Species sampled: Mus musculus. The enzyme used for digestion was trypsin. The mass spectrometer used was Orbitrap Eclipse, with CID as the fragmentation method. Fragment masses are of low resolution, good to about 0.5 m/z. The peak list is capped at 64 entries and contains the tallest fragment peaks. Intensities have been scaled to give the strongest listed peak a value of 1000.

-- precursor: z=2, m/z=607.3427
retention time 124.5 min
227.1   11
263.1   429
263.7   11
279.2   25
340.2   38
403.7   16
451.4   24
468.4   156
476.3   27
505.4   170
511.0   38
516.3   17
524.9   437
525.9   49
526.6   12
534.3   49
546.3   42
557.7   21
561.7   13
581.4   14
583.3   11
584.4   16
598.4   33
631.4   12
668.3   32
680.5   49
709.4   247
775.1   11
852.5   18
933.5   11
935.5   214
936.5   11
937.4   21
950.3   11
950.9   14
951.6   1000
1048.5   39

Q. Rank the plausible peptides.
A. [TMTpro]-LQYPELF
Confidence in the match: fairly high

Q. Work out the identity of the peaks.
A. 279.2 -> y2 | 505.4 -> y4 | 546.3 -> b2 | 598.4 -> p-H2O 2+ | 668.3 -> y5 | 709.4 -> b3 | 935.5 -> b5 | 936.5 -> b5 isotope | 1048.5 -> b6

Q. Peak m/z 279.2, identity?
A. It is y2 at m/z 279.2: the last 2 residues (LF), charge 1+.

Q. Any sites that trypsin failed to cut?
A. No site was missed.